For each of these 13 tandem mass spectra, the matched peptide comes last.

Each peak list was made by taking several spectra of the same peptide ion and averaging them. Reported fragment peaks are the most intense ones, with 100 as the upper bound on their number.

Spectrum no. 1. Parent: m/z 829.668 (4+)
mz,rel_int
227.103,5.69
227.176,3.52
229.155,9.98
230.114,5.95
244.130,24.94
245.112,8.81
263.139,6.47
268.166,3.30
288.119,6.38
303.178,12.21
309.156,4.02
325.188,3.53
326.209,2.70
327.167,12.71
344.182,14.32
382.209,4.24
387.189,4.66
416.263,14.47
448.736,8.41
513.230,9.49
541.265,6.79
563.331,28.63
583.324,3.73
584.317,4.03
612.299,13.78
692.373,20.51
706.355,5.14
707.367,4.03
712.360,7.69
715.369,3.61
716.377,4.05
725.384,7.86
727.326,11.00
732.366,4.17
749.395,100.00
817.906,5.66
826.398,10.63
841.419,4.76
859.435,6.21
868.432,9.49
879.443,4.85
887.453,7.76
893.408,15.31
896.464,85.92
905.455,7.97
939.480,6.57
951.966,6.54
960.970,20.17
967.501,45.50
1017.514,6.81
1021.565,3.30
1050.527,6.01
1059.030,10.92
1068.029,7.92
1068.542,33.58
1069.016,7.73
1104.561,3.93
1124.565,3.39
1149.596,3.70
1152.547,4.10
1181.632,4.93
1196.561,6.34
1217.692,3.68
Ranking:
1. VDPQTGEVIDQSTLDHLTGQLTAFGEFIQR 99%
Fragment annotation:
303.178 → y2
416.263 → y3
563.331 → y4
692.373 → y5
749.395 → y6
896.464 → y7
448.736 → y7²⁺
967.501 → y8
1068.542 → y9
1181.632 → y10
541.265 → b5
727.326 → b7
826.398 → b8
939.480 → b9
1124.565 → b21²⁺
732.366 → y6-NH3
879.443 → y7-NH3
725.384 → y13-H2O²⁺
230.114 → QT internal
288.119 → TGE internal
309.156 → PQT-H2O internal
327.167 → PQT internal
387.189 → TGEV internal
513.230 → PQTGE internal
612.299 → PQTGEV internal

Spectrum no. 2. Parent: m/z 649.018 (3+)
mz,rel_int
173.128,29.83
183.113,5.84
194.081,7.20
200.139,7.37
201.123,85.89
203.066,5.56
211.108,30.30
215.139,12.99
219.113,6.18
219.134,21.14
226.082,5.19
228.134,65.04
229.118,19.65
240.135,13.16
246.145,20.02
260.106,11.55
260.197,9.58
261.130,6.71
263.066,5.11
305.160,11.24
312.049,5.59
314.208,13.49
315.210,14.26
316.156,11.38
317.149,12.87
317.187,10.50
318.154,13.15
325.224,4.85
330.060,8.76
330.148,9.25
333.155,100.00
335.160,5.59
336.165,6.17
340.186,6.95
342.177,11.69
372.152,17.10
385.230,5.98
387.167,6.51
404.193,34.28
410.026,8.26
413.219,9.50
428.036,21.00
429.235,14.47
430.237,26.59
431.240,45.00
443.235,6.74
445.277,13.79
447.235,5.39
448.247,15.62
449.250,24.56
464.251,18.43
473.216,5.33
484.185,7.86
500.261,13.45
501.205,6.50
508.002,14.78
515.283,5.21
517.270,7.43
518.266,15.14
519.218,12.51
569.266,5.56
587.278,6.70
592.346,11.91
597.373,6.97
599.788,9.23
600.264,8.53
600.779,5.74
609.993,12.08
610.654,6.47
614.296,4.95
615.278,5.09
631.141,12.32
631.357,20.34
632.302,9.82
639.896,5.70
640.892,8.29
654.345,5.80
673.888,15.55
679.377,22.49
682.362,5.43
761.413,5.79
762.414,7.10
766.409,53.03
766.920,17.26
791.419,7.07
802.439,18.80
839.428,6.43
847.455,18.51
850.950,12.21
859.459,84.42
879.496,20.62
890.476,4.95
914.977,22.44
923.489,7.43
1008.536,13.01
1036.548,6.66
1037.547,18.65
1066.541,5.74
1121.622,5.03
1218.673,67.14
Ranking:
1. VQNAGEKPLEISSFGQLK 99%
Protein's organism: Escherichia coli
Fragment annotation:
260.197 → y2
445.277 → y4
592.346 → y5
679.377 → y6
766.409 → y7
879.496 → y8
1008.536 → y9
1121.622 → y10
1218.673 → y11
673.888 → y12²⁺
766.920 → y14²⁺
802.439 → y15²⁺
859.459 → y16²⁺
923.489 → y17²⁺
228.134 → b2
342.177 → b3
413.219 → b4
850.950 → y16-NH3²⁺
914.977 → y17-NH3²⁺
211.108 → b2-NH3
200.139 → a2
333.155 → FGQ internal
340.186 → PLE internal
372.152 → NAGE internal

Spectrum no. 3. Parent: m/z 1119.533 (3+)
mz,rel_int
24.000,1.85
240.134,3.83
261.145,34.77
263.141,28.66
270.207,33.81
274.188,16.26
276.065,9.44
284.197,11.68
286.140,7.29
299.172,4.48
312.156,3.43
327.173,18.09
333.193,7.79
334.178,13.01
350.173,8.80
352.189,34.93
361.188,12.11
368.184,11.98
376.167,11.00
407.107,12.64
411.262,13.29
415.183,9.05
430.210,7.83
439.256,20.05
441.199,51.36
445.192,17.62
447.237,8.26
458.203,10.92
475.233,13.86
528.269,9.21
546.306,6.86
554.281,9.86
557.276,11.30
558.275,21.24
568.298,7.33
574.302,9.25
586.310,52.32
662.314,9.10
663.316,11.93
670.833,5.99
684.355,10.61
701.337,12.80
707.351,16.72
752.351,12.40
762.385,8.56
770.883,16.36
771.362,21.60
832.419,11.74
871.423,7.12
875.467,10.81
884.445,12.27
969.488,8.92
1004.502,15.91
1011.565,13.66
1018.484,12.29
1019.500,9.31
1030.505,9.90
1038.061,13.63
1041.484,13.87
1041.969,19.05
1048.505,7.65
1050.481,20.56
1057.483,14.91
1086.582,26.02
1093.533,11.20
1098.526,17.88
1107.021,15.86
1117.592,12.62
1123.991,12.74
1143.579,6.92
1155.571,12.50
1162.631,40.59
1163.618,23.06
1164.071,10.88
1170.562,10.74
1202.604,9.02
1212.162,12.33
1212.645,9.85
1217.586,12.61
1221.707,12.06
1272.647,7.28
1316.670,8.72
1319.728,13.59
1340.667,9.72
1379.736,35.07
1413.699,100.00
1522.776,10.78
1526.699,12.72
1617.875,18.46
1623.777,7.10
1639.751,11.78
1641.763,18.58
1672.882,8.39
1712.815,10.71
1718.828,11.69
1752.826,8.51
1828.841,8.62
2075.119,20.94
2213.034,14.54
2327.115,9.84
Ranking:
1. VNFGGVTFFSGDHLYADN[Deamidated]TGIILSEDPLDIE 90%
Protein's organism: Escherichia coli
Fragment annotation:
261.145 → y2
376.167 → y3
586.310 → y5
701.337 → y6
1030.505 → y9
1143.579 → y10
1048.505 → y29³⁺
361.188 → b3
475.233 → b5
574.302 → b6
969.488 → b9
1641.763 → b15
1712.815 → b16
2327.115 → b22
1164.071 → b22²⁺
568.298 → y5-H2O
458.203 → b5-NH3
557.276 → b6-NH3
1623.777 → b15-H2O
1041.969 → b20-H2O²⁺
333.193 → a3
447.237 → a5
546.306 → a6
284.197 → GII internal
439.256 → PLDI internal
441.199 → DPLD internal
445.192 → LSED internal

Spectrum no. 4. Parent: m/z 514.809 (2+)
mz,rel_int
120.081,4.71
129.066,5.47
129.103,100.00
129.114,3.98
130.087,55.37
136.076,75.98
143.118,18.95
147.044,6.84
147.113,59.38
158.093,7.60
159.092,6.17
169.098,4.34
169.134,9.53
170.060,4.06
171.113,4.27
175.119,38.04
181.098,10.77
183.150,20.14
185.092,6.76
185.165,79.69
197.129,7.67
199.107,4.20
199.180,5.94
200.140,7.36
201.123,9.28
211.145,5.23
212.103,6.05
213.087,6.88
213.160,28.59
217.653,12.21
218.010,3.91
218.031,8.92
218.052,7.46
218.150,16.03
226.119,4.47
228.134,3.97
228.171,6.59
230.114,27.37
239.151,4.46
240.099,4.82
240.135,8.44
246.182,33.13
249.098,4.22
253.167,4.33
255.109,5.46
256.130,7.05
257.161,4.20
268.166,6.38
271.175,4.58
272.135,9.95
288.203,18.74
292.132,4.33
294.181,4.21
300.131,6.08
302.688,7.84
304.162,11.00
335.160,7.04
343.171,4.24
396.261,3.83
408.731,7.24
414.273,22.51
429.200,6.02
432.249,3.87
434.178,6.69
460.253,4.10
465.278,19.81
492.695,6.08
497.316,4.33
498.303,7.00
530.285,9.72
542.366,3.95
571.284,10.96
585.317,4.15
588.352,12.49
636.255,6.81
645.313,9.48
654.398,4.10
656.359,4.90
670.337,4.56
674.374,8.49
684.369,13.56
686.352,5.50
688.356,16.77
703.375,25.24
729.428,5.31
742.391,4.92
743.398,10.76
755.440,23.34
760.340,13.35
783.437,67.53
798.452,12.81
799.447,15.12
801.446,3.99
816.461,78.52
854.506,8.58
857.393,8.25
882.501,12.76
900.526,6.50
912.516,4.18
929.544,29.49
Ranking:
1. VLIDRGEVK 99%
Protein's organism: Escherichia coli
Fragment annotation:
147.113 → y1
246.182 → y2
432.249 → y4
588.352 → y5
703.375 → y6
816.461 → y7
408.731 → y7²⁺
929.544 → y8
465.278 → y8²⁺
213.160 → b2
654.398 → b6
783.437 → b7
882.501 → b8
129.103 → y1-H2O
130.087 → y1-NH3
228.171 → y2-H2O
686.352 → y6-NH3
798.452 → y7-H2O
912.516 → y8-NH3
185.165 → a2
755.440 → a7
854.506 → a8
343.171 → RGE internal
498.303 → LIDR internal
129.114 → imm(R)

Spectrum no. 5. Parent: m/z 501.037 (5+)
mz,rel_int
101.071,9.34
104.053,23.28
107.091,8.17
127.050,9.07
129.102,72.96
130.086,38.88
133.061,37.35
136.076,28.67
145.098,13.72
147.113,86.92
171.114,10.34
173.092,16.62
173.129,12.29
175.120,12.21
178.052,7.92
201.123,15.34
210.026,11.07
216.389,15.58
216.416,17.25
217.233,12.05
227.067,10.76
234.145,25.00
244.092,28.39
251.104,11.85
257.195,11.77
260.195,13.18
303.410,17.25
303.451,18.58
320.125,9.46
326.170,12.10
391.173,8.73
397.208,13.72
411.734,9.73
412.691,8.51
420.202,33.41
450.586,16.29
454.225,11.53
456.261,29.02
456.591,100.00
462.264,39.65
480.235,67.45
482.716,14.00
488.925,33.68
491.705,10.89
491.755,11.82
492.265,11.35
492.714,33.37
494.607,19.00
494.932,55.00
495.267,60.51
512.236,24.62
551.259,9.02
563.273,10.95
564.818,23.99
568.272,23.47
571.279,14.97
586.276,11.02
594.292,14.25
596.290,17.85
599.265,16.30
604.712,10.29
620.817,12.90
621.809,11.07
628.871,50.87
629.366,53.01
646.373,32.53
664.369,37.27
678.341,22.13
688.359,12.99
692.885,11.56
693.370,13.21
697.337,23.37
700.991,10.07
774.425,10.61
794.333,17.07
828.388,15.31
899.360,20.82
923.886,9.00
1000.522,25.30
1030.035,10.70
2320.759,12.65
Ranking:
1. VTNKKGNTSLYDHNDNTSDYSK 90%
Fragment annotation:
147.113 → y1
234.145 → y2
397.208 → y3
512.236 → y4
599.265 → y5
201.123 → b2
563.273 → b15³⁺
129.102 → y1-H2O
130.086 → y1-NH3
173.129 → a2
136.076 → imm(Y)

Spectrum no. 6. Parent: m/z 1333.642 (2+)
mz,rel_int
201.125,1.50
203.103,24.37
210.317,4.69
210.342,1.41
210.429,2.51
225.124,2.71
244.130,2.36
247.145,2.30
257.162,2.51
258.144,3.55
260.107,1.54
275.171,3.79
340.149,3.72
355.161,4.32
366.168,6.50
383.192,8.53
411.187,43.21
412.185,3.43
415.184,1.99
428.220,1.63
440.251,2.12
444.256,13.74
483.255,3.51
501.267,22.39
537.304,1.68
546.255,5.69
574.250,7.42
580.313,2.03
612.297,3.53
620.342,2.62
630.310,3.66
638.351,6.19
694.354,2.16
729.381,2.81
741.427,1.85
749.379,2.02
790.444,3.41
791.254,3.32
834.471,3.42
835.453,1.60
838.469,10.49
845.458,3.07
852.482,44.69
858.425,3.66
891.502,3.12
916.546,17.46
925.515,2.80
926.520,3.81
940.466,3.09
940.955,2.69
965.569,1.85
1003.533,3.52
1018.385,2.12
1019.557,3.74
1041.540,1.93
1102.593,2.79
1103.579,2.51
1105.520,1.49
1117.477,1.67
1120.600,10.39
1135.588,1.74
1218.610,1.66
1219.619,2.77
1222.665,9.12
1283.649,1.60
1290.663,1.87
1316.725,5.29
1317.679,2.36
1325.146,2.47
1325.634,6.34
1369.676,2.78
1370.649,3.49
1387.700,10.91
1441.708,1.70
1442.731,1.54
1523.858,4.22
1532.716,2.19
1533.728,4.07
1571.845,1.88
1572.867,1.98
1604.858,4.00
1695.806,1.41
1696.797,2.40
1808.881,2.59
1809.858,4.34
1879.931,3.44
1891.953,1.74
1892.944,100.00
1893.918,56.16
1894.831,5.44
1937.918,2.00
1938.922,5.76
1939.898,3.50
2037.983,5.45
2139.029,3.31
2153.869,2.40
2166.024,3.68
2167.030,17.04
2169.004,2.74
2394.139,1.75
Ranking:
1. VRELAFEQMNNAEYIEVEPEQK 90%
Protein's organism: Escherichia coli
Fragment annotation:
275.171 → y2
501.267 → y4
630.310 → y5
729.381 → y6
858.425 → y7
2169.004 → y18
845.458 → b7
1218.610 → b10
1532.716 → b13
1695.806 → b14
1808.881 → b15
1937.918 → b16
2166.024 → b18
257.162 → y2-H2O
258.144 → y2-NH3
483.255 → y4-H2O
612.297 → y5-H2O
2394.139 → y20-NH3
1325.146 → precursor-NH3²⁺
1325.634 → precursor-NH3²⁺+i
1696.797 → b14+i
1809.858 → b15+i

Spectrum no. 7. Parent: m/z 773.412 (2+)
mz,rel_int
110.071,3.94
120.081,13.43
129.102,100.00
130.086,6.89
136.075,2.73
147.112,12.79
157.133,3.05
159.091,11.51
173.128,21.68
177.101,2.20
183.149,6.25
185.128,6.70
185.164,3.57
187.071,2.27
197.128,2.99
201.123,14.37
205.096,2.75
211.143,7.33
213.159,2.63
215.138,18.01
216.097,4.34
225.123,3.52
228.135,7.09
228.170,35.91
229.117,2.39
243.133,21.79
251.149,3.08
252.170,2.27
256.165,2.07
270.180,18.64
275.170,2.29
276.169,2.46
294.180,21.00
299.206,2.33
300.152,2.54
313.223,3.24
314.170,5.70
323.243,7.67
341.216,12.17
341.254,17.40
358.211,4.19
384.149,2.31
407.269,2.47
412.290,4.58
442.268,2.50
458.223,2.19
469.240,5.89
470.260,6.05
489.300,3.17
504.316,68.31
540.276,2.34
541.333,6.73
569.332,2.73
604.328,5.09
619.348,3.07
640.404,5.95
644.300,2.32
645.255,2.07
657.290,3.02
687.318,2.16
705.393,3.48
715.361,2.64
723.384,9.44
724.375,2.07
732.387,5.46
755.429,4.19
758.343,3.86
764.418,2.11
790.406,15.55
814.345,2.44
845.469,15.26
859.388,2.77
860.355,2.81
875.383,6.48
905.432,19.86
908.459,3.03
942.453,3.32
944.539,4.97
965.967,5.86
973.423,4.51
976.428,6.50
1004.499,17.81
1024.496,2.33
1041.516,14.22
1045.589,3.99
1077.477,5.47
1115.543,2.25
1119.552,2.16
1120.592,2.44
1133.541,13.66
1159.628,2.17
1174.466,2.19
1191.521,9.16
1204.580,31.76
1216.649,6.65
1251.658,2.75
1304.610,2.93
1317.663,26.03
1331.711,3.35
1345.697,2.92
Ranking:
1. VKIAEVDGN[Deamidated]DPLFK 99%
Protein's organism: Escherichia coli
Fragment annotation:
147.112 → y1
294.180 → y2
407.269 → y3
504.316 → y4
619.348 → y5
228.170 → b2
341.254 → b3
412.290 → b4
541.333 → b5
640.404 → b6
755.429 → b7
129.102 → y1-H2O
130.086 → y1-NH3
276.169 → y2-H2O
715.361 → y13-NH3²⁺
211.143 → b2-NH3
323.243 → b3-H2O
1024.496 → b10-H2O
300.152 → AEV internal
313.223 → KIA internal
314.170 → IAE internal
358.211 → PLF internal
442.268 → KIAE internal
120.081 → imm(F)

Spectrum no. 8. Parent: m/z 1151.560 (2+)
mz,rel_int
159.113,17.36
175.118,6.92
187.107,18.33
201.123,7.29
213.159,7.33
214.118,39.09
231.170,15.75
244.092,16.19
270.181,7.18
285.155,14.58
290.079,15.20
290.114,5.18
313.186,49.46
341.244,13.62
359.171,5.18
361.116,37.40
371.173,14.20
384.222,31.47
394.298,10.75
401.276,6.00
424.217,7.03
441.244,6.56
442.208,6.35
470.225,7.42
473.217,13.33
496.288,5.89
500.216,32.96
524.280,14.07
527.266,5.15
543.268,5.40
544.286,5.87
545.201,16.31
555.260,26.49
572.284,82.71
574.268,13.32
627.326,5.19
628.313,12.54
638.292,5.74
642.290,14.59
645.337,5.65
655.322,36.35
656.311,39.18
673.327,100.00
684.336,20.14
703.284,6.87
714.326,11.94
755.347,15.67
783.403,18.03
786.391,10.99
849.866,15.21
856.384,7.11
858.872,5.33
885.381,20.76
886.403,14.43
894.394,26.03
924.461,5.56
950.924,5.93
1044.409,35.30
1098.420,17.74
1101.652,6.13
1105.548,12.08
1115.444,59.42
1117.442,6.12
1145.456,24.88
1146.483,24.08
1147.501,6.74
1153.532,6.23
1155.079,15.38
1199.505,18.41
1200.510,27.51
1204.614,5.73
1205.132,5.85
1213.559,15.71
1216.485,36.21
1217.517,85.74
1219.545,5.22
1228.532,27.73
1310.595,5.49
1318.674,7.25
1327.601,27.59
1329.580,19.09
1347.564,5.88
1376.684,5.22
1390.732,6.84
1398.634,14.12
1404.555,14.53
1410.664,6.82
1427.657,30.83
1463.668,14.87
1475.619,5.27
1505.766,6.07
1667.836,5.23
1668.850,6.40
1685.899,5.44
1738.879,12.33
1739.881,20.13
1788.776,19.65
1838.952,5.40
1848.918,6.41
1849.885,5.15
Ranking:
1. VNVAGMTPDN[Deamidated]M[Oxidation]APLC[Carbamidomethyl]EAIVAVL 99%
Protein's organism: Escherichia coli
Fragment annotation:
231.170 → y2
401.276 → y4
214.118 → b2
313.186 → b3
384.222 → b4
441.244 → b5
572.284 → b6
673.327 → b7
1788.776 → b17
213.159 → y2-H2O
424.217 → b5-NH3
555.260 → b6-NH3
655.322 → b7-H2O
656.311 → b7-NH3
1200.510 → b12-H2O
544.286 → a6
645.337 → a7
270.181 → VAV internal
285.155 → NVA internal
290.114 → GMT internal
359.171 → VAGM internal
361.116 → C[Carbamidomethyl]EA internal
371.173 → PLC[Carbamidomethyl] internal
442.208 → APLC[Carbamidomethyl] internal
500.216 → PLC[Carbamidomethyl]E internal
684.336 → PLC[Carbamidomethyl]EAI internal

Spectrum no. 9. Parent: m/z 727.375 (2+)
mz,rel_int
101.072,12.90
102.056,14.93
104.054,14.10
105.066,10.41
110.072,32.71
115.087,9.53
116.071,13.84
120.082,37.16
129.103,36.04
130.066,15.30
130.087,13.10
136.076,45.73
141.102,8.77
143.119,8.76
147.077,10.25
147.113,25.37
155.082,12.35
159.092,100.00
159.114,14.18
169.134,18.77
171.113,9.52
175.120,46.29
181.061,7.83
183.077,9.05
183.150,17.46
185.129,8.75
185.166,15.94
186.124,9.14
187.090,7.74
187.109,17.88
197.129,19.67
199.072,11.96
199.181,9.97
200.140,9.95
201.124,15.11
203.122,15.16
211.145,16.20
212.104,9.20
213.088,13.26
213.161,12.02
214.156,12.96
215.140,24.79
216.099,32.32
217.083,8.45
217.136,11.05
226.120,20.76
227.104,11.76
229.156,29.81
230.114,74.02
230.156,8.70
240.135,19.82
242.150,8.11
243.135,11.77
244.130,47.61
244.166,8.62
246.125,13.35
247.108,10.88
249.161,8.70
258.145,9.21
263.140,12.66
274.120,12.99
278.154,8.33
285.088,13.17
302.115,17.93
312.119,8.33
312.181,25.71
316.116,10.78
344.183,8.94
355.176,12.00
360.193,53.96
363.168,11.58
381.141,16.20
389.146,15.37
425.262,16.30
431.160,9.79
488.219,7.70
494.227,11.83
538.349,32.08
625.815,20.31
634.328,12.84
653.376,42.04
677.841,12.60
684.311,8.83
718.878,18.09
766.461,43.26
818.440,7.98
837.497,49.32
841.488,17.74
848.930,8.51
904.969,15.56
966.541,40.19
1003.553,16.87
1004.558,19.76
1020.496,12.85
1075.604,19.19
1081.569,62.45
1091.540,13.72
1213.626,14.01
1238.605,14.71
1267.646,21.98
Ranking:
1. VSWDEALDLIHR 99%
Fragment annotation:
175.120 → y1
312.181 → y2
425.262 → y3
538.349 → y4
653.376 → y5
766.461 → y6
837.497 → y7
966.541 → y8
1081.569 → y9
1267.646 → y10
634.328 → y10²⁺
677.841 → y11²⁺
187.109 → b2
488.219 → b4
625.815 → y10-NH3²⁺
355.176 → b3-H2O
159.114 → a2
316.116 → DEA internal
389.146 → SWD internal
431.160 → WDE internal
102.056 → imm(E)
110.072 → imm(H)
159.092 → imm(W)

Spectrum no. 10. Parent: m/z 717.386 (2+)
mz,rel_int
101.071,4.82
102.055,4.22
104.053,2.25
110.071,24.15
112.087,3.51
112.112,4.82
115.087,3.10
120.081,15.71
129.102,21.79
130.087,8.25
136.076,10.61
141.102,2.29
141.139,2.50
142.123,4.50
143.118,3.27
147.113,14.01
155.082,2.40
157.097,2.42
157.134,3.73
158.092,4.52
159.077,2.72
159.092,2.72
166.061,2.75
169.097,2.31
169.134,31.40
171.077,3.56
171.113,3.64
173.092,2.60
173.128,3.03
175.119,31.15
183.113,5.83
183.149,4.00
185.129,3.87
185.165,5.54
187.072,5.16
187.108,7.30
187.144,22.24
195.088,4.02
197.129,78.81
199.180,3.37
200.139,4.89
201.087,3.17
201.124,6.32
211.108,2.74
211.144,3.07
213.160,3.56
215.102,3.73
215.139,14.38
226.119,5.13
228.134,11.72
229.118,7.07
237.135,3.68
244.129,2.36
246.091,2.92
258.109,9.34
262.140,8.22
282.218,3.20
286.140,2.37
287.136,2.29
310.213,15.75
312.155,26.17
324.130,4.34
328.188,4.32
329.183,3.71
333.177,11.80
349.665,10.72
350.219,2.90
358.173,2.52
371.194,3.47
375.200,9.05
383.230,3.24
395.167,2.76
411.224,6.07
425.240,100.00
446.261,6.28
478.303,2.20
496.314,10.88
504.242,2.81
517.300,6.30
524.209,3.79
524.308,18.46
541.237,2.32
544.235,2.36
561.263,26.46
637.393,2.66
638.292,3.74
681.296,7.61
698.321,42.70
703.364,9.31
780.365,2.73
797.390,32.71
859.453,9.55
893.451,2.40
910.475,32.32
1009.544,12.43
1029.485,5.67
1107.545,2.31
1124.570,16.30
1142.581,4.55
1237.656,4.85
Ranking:
1. VLPDVAWHNNIR 90%
Protein's organism: Escherichia coli
Fragment annotation:
175.119 → y1
1124.570 → y9
213.160 → b2
310.213 → b3
425.240 → b4
524.308 → b5
158.092 → y1-NH3
1107.545 → y9-NH3
185.165 → a2
282.218 → a3
496.314 → a5
286.140 → DVA internal
312.155 → PDV internal
110.071 → imm(H)
112.087 → imm(R-NH3)
159.092 → imm(W)

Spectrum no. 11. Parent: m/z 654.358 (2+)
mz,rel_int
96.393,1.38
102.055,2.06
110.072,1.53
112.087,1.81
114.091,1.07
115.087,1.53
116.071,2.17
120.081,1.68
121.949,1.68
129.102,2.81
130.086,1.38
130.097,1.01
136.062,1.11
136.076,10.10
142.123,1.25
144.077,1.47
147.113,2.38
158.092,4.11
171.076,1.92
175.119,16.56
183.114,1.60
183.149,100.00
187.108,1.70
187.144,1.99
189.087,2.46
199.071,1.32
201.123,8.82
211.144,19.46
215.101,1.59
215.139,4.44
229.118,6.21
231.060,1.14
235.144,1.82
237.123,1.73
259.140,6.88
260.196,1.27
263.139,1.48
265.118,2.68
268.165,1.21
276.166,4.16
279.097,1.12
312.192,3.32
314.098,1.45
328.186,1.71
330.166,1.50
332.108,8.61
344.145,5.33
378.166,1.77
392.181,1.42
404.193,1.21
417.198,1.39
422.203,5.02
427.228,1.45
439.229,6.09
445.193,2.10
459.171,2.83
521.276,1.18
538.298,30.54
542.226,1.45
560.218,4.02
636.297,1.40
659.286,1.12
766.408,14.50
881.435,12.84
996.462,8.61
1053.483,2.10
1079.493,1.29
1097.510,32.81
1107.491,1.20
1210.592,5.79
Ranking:
1. VESELYDVLLK 90%
Fragment annotation:
147.113 → y1
260.196 → y2
229.118 → b2
445.193 → b4
129.102 → y1-H2O
130.086 → y1-NH3
201.123 → a2
417.198 → a4
102.055 → imm(E)
136.076 → imm(Y)

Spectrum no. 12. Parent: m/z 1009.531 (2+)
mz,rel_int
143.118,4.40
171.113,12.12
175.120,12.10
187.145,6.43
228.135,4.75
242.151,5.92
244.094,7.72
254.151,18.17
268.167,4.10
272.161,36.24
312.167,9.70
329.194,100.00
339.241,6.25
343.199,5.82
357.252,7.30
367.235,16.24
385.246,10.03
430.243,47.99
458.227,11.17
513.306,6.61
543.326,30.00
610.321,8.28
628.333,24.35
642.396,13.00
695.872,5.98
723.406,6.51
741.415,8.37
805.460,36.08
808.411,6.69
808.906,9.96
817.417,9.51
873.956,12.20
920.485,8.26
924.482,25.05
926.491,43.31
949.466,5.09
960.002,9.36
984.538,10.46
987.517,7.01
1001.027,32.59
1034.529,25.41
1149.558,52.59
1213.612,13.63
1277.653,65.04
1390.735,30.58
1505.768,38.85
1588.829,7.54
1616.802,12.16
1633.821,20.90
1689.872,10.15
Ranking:
1. VATLQDIKDNDYVLTPGR 99%
Fragment annotation:
175.120 → y1
329.194 → y3
430.243 → y4
543.326 → y5
642.396 → y6
805.460 → y7
920.485 → y8
1034.529 → y9
1149.558 → y10
1277.653 → y11
1390.735 → y12
695.872 → y12²⁺
1505.768 → y13
1633.821 → y14
817.417 → y14²⁺
873.956 → y15²⁺
924.482 → y16²⁺
960.002 → y17²⁺
171.113 → b2
272.161 → b3
385.246 → b4
513.306 → b5
628.333 → b6
741.415 → b7
984.538 → b9
1213.612 → b11
1588.829 → b14
1689.872 → b15
312.167 → y3-NH3
1616.802 → y14-NH3
808.411 → y14-H2O²⁺
808.906 → y14-NH3²⁺
254.151 → b3-H2O
367.235 → b4-H2O
610.321 → b6-H2O
723.406 → b7-H2O
143.118 → a2
357.252 → a4
1001.027 → precursor-NH3²⁺
242.151 → LQ internal
244.094 → QD internal
343.199 → TLQ internal
458.227 → TLQD internal

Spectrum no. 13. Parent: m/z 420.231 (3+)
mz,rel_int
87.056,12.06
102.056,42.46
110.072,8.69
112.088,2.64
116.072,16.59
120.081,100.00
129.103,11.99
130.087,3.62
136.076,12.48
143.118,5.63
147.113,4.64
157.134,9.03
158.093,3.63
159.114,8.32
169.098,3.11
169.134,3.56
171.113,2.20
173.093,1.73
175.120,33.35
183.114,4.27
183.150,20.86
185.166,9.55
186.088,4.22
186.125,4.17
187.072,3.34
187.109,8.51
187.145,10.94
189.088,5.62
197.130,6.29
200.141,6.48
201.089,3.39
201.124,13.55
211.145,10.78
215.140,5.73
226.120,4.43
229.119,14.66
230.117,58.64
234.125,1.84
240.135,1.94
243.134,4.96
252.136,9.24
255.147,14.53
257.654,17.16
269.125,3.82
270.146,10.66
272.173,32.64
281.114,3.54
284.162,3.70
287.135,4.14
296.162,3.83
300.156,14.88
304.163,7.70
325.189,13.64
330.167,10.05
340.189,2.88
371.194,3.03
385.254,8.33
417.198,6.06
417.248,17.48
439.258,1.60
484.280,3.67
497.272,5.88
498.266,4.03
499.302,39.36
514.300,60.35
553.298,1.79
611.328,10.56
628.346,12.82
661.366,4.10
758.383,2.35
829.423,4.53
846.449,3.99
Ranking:
1. VEALANFPIER 99%
Protein's organism: Escherichia coli
Fragment annotation:
175.120 → y1
304.163 → y2
417.248 → y3
514.300 → y4
257.654 → y4²⁺
661.366 → y5
846.449 → y7
229.119 → b2
300.156 → b3
484.280 → b5
158.093 → y1-NH3
287.135 → y2-NH3
497.272 → y4-NH3
758.383 → y6-NH3
829.423 → y7-NH3
201.124 → a2
340.189 → PIE internal
87.056 → imm(N)
102.056 → imm(E)
112.088 → imm(R-NH3)
120.081 → imm(F)

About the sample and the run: The origin of the sample is Escherichia coli. Fragmentation mode: HCD.